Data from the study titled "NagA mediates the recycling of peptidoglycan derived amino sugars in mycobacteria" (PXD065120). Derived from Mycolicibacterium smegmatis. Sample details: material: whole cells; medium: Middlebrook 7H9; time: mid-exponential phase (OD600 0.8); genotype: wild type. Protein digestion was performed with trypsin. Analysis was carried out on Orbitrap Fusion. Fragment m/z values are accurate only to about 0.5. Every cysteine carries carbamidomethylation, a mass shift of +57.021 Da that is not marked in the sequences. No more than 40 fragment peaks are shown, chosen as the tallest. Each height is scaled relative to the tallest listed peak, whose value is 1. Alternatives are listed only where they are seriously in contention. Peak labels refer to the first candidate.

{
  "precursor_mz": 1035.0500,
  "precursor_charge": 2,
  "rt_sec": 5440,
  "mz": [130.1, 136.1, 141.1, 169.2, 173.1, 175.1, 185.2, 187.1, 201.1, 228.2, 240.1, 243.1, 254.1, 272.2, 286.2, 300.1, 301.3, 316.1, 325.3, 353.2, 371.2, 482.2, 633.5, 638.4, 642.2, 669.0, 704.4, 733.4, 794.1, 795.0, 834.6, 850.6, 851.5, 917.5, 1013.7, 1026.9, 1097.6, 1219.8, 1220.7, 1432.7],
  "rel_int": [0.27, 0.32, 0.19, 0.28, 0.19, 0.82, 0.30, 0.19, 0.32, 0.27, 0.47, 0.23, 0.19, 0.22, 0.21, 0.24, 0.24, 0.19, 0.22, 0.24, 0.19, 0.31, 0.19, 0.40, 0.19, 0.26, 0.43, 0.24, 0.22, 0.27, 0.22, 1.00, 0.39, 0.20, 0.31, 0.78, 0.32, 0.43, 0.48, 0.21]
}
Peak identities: 175.1 [y1 +R]; 733.4 [y6]; 1219.8 [y10]; 169.2 [b2 +PA]; 240.1 [b3 +A]; 353.2 [b4 +I]; 482.2 [b5 +E]; 638.4 [b6 +R]; 850.6 [b8 +PD]; 633.5 [b11(2+) +TWQ]; 669.0 [b12(2+) +A]; 704.4 [b13(2+) +A]; 141.1 [a2]; 325.3 [a4]; 1026.9 [parent-NH3(2+)]; 851.5 [b8 M+1]
ID: PAAIERPDTWQAAFNLIR
Confidence: very high, 99%
Chemical formula: C94H145N27O26
Calculated mass: 2068.0854 Da
Precursor mass error: +0.0 ppm
Backbone bonds with an ion: 10 of 17
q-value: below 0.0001
Protein match: Orotate phosphoribosyltransferase (pyrE, I7GB03)
Location: 2-19
Organism: Mycolicibacterium smegmatis
Neutral mass: 2068.085 Da
Residues the ladder does not order: P1-A2, P7-D8, T9-Q11, F14-I17